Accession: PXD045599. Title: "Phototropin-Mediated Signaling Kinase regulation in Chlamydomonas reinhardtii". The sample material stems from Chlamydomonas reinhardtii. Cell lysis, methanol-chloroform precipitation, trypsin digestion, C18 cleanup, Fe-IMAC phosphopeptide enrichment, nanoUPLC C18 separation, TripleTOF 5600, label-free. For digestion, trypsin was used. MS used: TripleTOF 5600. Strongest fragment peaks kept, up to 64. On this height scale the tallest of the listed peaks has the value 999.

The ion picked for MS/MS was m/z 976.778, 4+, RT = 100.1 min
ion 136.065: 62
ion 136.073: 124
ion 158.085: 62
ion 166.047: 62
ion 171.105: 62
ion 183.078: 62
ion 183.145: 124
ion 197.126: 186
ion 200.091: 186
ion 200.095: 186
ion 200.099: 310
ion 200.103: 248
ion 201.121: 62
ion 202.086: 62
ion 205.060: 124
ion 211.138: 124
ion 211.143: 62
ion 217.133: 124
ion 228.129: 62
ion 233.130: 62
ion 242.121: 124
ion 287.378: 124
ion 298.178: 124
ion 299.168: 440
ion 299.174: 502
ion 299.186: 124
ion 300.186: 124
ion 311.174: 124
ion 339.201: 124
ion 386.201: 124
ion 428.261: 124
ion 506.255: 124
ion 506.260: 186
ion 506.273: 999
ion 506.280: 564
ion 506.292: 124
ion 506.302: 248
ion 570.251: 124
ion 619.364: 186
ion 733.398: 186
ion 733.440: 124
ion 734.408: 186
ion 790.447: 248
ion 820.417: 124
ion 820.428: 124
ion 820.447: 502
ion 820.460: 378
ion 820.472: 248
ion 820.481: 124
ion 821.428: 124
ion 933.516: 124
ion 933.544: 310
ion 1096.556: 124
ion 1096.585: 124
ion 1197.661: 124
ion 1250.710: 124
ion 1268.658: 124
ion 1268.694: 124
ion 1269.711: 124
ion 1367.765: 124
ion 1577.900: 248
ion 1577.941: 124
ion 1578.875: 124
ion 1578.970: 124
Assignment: AQVISPVNGDPFVGM(ox)LETPVTSAPIVATYLSNLPAYR, probable
Formula: C177H279N43O54S; Monoisotopic mass: 3903.0128 Da; Intensity explained: 28%; Cleavages seen: 10 of 36; Organism: Chlamydomonas reinhardtii
Peak identities: y4+ at 506.273 | y5+ +L at 619.364 | y6+ +N at 733.398 | y7+ +S at 820.428 | y8+ +L at 933.516 | y9+ +Y at 1096.585 | y11+ +AT at 1268.658 | y14+ +PIV at 1577.900 | b2+ +AQ at 200.103 | b3+ +V at 299.174 | b2-NH3+ at 183.078 | int ISP at 298.178 | int PVN at 311.174